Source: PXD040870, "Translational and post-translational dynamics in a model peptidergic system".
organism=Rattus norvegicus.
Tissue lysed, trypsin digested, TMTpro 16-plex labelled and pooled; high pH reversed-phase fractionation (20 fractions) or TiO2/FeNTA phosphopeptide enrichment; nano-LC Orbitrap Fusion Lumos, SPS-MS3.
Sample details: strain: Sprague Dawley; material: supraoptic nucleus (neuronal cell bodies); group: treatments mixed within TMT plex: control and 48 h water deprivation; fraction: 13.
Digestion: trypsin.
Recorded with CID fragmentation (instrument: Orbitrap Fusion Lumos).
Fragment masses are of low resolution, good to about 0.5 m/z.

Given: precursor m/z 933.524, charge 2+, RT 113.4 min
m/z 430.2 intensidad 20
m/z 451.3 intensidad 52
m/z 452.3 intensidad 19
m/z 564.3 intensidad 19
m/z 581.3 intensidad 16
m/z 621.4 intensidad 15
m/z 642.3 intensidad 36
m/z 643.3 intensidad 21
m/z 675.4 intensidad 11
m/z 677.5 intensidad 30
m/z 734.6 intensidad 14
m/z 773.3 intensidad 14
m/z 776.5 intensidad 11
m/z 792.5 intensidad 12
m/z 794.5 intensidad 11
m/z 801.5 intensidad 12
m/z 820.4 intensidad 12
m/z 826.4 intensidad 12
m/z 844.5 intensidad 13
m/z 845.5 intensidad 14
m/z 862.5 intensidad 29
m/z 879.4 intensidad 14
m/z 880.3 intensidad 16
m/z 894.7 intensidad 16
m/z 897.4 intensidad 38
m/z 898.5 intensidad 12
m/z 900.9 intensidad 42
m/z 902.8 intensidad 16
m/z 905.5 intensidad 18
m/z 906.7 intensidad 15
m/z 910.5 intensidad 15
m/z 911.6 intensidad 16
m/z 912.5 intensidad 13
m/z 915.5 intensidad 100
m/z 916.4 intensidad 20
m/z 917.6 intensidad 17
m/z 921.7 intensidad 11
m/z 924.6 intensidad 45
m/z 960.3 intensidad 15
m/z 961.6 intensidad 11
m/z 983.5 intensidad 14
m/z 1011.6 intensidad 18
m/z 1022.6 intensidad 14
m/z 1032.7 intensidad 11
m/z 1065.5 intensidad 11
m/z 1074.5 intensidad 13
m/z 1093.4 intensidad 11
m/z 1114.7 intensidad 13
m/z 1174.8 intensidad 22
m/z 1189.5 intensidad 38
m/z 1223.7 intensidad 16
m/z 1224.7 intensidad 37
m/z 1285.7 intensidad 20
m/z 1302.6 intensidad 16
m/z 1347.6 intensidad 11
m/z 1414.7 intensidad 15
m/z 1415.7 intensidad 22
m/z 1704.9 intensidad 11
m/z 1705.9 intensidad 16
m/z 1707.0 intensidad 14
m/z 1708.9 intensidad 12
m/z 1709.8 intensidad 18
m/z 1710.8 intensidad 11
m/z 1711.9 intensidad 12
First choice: [TMTpro]-FEGYC[Carbamidomethyl]IDLLK[TMTpro]
Match confidence: low, 50%
Other candidates: [TMTpro]-FEGYC[Carbamidomethyl]LDLLK[TMTpro] (low, 50%)
These differ only by I and L, which have the same mass.
Observed mass: 1865.033 Da
Matched peaks under the best match:
y1	451.3
precursor-18(2+)	924.6
b7	1189.5
y3	677.5
b9	1415.7
y8	1285.7
y2	564.3
y5	905.5
b2	581.3
b8	1302.6
y9	1414.7
a4	773.3
b6	1074.5
y4	792.5
b4	801.5
y6	1065.5